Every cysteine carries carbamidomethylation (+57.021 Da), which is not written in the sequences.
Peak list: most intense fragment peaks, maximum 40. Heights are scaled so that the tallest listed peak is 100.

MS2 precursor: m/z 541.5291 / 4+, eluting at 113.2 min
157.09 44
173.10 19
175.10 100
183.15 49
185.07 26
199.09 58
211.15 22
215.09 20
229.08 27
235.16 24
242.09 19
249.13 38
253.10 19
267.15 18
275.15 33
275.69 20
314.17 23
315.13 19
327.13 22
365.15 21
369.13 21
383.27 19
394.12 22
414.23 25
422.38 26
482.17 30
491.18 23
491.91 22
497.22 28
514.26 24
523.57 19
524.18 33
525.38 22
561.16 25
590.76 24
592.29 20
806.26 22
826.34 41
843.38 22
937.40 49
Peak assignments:
  175.10 y(1) +R
  843.38 y(6)
  422.38 y(6)(2+)
  590.76 y(9)(2+) +AEH
  242.09 b(2) +IQ
  592.29 b(11)(2+)
  937.40 b(16)(2+)
  157.09 y(1)-H2O or b(3)(2+)
Assignment: IQALESILDAEHPNWRDR, probability 0.90
Modifications: none
Chemical formula: C94H147N29O30
Mass error: +0.2 ppm
Organism: Escherichia coli
Residues the ladder does not order: I1-Q2, A3-D9, A10-E11, P13-R16

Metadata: Sample organism: Escherichia coli. Experimental condition: material: cells. Digestion enzyme: trypsin. What were the spectra measured on? Orbitrap Fusion Lumos. Fragments were measured at unit resolution, so match them within 0.5 m/z.